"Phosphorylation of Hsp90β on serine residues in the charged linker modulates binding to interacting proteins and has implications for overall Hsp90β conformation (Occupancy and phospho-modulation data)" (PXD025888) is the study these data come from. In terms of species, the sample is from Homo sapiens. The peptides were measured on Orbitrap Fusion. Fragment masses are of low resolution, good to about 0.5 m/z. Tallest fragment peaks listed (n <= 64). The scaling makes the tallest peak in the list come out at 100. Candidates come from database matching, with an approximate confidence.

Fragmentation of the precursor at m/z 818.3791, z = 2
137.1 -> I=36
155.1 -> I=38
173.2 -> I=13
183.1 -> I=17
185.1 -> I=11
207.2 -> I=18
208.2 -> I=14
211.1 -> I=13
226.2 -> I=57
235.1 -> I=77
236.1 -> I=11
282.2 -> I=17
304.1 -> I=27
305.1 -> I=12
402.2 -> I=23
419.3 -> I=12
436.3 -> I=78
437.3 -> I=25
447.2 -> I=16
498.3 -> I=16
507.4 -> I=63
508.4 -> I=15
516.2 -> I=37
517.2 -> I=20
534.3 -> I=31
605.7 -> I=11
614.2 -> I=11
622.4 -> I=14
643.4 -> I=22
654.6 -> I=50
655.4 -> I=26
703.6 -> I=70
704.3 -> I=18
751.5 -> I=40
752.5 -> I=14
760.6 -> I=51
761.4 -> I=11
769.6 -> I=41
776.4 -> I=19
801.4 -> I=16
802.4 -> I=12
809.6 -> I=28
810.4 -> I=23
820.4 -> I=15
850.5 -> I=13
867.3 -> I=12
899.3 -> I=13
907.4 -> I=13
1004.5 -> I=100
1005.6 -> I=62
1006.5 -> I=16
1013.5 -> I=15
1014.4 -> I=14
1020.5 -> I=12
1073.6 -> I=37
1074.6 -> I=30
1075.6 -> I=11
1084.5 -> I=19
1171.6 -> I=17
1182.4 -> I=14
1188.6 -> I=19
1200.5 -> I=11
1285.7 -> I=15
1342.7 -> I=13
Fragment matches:
137.1 y1-H2O
155.1 y1
226.2 y2
419.3 y4-NH3
436.3 y4
437.3 y4 isotope
447.2 b4-H2O
507.4 y5
508.4 y5 isotope
516.2 b10-H3PO4++
534.3 b5-H3PO4
614.2 b5-H2O
622.4 y6
654.6 y13-H3PO4++
703.6 y13++
751.5 y7
752.5 y7 isotope
769.6 p-H3PO4++
809.6 p-H2O++
850.5 y8
867.3 b8-H2O
907.4 y9
1004.5 y10
1005.6 y10 isotope
1073.6 y11-H3PO4
1074.6 y11-H3PO4 isotope
1171.6 y11
1182.4 b11-H2O
1200.5 b11
Best candidate: ETPHS[Phospho]PGVEDAPIAK[Label:13C(6)15N(2)], very high, 98%
Chemical formula: C61[13C]6H107N16[15N]2O27P
Mass error: +0.2 ppm
Bond coverage: 11 of 14
Organism: Homo sapiens
Order not fixed by the main ion series: E1-T2, P3-H4, P12-I13